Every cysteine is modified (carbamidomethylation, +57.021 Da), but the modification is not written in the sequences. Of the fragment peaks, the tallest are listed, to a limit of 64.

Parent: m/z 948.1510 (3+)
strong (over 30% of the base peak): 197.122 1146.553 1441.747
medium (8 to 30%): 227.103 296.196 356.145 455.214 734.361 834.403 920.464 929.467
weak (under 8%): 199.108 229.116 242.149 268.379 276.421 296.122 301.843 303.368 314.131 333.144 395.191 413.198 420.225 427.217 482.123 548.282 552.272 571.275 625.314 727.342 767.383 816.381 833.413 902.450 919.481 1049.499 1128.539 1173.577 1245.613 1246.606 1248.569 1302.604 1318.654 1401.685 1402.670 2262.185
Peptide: GLASDGGLYIPEEVPVVPESVWQSWK
Confidence: 90%
Chemical formula: C132H196N30O40
Theoretical neutral mass: 2841.4225 Da
Error: +3.0 ppm
Intensity explained: 80%
Bond coverage: 12 of 25
Protein's organism: Sordaria macrospora
Precursor neutral mass: 2841.431 Da
Order not shown by the fragments: G1-A3, S4-Y9, I10-E12, P15-V16, S20-V21, S24-K26
Peaks accounted for: y9 at 1146.553 | y12 at 1441.747 | int. PEE at 356.145 | b9 at 834.403 | y5 at 734.361 | int. VPV at 296.196 | y7 at 920.464 | int. PE at 227.103 | int. PEEV at 455.214 | b10-H2O at 929.467 | y10 iso1 at 1246.606 | y10 at 1245.613 | b13 at 1302.604 | b14 at 1401.685 | int. PESVWQ at 727.342 | b9-H2O at 816.381 | y8 at 1049.499 | int. PE-CO at 199.108 | y3 at 420.225 | b12 at 1173.577 | y7-H2O at 902.450 | y9-H2O at 1128.539 | int. PES-H2O at 296.122 | y4 at 548.282 | int. PES at 314.131 | b3 at 242.149 | int. EV at 229.116

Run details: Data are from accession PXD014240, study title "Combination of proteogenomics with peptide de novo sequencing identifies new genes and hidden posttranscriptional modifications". Species sampled: Sordaria macrospora. Sample conditions: strain: R19027 (wild type); genotype: wild type; genome: PRJNA391581; material: mycelium; time: 7 days; medium: BMM liquid medium; method: trypsin digestion, pH 8. Enzyme: trypsin.